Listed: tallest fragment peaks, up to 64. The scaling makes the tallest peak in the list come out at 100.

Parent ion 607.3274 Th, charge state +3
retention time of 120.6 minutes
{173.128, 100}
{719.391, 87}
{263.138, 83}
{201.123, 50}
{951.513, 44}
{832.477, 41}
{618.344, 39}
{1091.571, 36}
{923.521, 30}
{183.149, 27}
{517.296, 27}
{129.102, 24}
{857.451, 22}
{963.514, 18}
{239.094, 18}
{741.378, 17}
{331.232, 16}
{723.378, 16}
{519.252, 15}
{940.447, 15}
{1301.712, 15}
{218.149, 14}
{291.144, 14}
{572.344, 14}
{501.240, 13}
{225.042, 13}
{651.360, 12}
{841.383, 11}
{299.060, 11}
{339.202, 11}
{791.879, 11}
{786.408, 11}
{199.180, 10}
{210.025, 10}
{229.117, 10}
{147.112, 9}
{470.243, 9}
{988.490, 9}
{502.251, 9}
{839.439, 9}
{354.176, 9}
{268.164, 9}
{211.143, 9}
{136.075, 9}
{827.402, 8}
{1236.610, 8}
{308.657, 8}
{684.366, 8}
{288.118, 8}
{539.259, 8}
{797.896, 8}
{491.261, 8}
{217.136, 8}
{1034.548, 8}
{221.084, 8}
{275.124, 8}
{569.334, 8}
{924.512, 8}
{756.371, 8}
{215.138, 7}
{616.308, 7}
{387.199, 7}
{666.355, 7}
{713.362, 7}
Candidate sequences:
- SLGGGFPIGAMLTTGEIAK (very strong, 99%)
Molecular formula: C81H134N20O25S
Precursor error: +3.0 ppm
Matched intensity: 60%
Backbone bonds with an ion: 13 of 18
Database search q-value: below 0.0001
Protein: Succinylornithine transaminase/acetylornithine aminotransferase (aruC, O30508)
Protein's organism: Pseudomonas aeruginosa
Precursor neutral mass: 1818.960 Da
Order taken from the database: S1-L2, G3-F6, G15-E16
Ion assignments:
m/z 129.102: y1-H2O
m/z 147.112: y1
m/z 173.128: a2
m/z 183.149: int PI-CO
m/z 201.123: b2
m/z 211.143: int PI
m/z 215.138: int LT
m/z 218.149: y2
m/z 268.164: int PIG
m/z 288.118: int TGE
m/z 331.232: y3
m/z 339.202: int PIGA
m/z 354.176: b5-H2O
m/z 470.243: int PIGAM
m/z 491.261: a6
m/z 501.240: b6-H2O
m/z 517.296: y5
m/z 519.252: b6
m/z 616.308: b7
m/z 618.344: y6
m/z 651.360: y13 2+
m/z 719.391: y7
m/z 786.408: b9
m/z 832.477: y8
m/z 839.439: b10-H2O
m/z 857.451: b10
m/z 963.514: y9
m/z 988.490: b11
m/z 1034.548: y10
m/z 1091.571: y11
m/z 1301.712: y13

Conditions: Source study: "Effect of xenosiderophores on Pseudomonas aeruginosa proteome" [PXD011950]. The sample originates from Pseudomonas aeruginosa PAO1. Experimental condition: strain: PAO1; material: cell lysate; medium: iron-starvation medium. The protein sample was treated with trypsin for digestion. Instrument for these spectra: Q Exactive.